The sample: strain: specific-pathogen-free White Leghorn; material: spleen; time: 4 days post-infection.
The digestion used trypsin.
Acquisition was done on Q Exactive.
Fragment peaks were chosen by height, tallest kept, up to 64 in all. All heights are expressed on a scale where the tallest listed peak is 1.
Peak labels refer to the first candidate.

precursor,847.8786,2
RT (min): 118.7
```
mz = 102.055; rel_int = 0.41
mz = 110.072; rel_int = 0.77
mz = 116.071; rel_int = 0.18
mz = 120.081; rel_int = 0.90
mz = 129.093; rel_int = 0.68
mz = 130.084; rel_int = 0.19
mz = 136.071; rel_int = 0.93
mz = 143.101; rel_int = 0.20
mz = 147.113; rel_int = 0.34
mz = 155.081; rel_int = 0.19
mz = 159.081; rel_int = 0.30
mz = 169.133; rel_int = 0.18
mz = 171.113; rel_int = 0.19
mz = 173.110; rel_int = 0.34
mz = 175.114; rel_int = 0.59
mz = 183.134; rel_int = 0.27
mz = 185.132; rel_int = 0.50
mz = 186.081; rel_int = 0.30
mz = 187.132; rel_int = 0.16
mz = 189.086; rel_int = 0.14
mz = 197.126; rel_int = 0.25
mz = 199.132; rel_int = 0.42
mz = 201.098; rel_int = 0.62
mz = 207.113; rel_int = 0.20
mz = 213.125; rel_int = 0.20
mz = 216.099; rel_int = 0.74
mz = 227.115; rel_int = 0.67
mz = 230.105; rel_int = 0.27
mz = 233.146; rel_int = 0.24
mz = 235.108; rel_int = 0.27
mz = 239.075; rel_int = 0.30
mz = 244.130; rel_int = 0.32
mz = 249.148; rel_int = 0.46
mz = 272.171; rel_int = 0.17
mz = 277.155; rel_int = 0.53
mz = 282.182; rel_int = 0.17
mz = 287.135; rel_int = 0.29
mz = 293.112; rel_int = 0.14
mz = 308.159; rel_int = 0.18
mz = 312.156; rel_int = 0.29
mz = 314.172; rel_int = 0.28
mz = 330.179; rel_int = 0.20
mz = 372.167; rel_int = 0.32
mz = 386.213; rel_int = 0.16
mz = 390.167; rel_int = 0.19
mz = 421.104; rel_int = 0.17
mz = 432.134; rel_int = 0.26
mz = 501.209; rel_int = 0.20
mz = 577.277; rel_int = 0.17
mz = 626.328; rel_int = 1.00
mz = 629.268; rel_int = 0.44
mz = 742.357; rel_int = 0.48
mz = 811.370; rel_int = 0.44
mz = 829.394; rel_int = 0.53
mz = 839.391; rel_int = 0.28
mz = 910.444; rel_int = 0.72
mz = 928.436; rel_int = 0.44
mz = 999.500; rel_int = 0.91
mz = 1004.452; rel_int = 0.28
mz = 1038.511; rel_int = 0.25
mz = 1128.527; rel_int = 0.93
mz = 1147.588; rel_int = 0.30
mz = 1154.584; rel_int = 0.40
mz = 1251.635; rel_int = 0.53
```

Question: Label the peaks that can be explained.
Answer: {"235.11": "b2 +AY", "372.17": "b3 +H", "501.21": "b4 +E", "629.27": "b5 +Q", "742.36": "b6 +L", "829.39": "b7 +S", "928.44": "b8 +V", "999.50": "b9 +A", "1128.53": "b10 +E", "811.37": "b7-H2O", "910.44": "b8-H2O", "207.11": "a2", "287.14": "internal TNA", "314.17": "internal AEI", "102.06": "immonium E", "110.07": "immonium H"}

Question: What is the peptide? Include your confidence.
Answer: AYHEQLSVAEITNAC[Methylthio]
Estimated probability: 0.99

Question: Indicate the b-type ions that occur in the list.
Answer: b2, b3, b4, b5, b6, b7, b8, b9 and b10.

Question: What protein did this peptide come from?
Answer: Tubulin alpha-1A chain (TUBA1A, P02552), residues 281 to 295 (shared; other genes: 3).

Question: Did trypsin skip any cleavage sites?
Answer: Missed sites: 0.